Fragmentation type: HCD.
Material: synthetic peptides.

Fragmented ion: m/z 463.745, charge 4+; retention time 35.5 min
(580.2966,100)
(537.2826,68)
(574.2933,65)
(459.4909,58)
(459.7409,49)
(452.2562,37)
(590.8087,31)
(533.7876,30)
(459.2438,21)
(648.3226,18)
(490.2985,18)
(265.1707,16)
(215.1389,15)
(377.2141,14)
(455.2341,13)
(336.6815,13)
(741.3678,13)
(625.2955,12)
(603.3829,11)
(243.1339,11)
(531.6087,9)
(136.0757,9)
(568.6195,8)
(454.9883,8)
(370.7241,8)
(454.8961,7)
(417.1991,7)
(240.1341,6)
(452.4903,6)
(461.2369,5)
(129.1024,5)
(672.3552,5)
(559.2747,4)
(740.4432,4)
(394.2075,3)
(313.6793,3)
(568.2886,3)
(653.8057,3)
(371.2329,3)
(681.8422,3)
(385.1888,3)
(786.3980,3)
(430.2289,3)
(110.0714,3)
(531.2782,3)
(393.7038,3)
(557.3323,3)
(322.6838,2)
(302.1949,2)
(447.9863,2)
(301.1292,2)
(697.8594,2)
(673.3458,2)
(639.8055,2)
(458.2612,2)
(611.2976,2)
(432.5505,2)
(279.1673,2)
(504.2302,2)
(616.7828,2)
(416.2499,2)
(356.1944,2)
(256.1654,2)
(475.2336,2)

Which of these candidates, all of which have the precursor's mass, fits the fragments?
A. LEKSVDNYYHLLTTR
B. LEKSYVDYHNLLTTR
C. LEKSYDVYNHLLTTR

Final answer: A, LEKSVDNYYHLLTTR.

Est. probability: 99%
Labelled peaks:
110.0714 → imm(H)
136.0757 → imm(Y)
215.1389 → a2
243.1339 → b2
279.1673 → b5²⁺
301.1292 → YH internal
302.1949 → y5²⁺
336.6815 → b6²⁺
356.1944 → y8³⁺
370.7241 → y6²⁺
371.2329 → b3
377.2141 → y3
385.1888 → b7-NH3²⁺
393.7038 → b7²⁺
394.2075 → y9³⁺
417.1991 → b10³⁺
430.2289 → KSVD internal
432.5505 → y10³⁺
452.2562 → y7²⁺
454.8961 → b11³⁺
458.2612 → b4
459.2438 → precursor-H2O⁴⁺
459.4909 → precursor-NH3⁴⁺
459.7409 → precursor-NH3⁴⁺ isotope
475.2336 → b8²⁺
490.2985 → y4
533.7876 → y8²⁺
537.2826 → y13³⁺
557.3323 → b5
580.2966 → y14³⁺
590.8087 → y9²⁺
603.3829 → y5
616.7828 → b10-NH3²⁺
625.2955 → b10²⁺
639.8055 → y10-NH3²⁺
648.3226 → y10²⁺
672.3552 → b6
681.8422 → b11²⁺
697.8594 → y11²⁺
740.4432 → y6
741.3678 → y12²⁺
786.3980 → b7